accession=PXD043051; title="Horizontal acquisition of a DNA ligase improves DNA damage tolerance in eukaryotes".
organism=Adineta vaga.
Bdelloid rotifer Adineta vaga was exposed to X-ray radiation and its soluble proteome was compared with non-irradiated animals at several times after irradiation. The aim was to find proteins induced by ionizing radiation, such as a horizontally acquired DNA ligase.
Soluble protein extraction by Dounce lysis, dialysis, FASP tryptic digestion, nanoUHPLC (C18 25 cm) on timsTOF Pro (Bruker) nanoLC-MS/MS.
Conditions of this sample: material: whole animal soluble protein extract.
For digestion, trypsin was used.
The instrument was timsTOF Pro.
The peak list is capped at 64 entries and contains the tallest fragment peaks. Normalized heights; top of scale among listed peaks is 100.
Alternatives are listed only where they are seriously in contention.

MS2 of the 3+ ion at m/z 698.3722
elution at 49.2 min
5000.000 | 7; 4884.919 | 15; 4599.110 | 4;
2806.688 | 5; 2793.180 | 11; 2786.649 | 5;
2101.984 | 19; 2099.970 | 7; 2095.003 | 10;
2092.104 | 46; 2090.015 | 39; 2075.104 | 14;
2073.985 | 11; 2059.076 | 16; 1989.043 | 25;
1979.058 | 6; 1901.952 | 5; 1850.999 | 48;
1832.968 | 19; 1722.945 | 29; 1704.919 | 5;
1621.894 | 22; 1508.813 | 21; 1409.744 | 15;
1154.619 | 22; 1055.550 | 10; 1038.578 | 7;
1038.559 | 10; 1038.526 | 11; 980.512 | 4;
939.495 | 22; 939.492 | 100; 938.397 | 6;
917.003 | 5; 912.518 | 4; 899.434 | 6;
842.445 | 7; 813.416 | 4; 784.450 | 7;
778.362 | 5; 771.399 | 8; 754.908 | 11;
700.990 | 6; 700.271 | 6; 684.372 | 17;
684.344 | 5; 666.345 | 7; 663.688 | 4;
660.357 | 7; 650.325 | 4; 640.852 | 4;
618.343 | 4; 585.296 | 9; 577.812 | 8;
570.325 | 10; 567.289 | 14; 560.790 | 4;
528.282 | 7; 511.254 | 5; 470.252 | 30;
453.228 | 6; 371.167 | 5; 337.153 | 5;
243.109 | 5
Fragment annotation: y6 = 771.399 | y7 +A = 842.445 | y8 +P = 939.492 | y8(2+) = 470.252 | y9 +V = 1038.559 | y11(2+) +NK = 640.852 | y12 +E = 1409.744 | y13 +V = 1508.813 | y13(2+) = 754.908 | y14 +L = 1621.894 | y15 +T = 1722.945 | y16 +Q = 1850.999 | y17 +Q = 1979.058 | y17(3+) = 660.357 | b2 +NQ = 243.109 | b3 +Q = 371.167 | b5 +TL = 585.296 | b6 +V = 684.372 | b7 +E = 813.416 | b9 +NK = 1055.550 | b9(2+) = 528.282 | b10 +V = 1154.619 | b10(2+) = 577.812 | y15-18 = 1704.919 | y16-18(2+) = 917.003 | b5-18 = 567.289 | b9-17 = 1038.526
Sequence: NQQTLVENKVPAFQSVYK
Estimated confidence: 99%
Monoisotopic mass: 2092.0953 Da; Intensity explained: 53%; Bonds covered: 11 of 17; Neutral mass: 2092.095 Da; Order taken from the database: N8-K9, F13-K18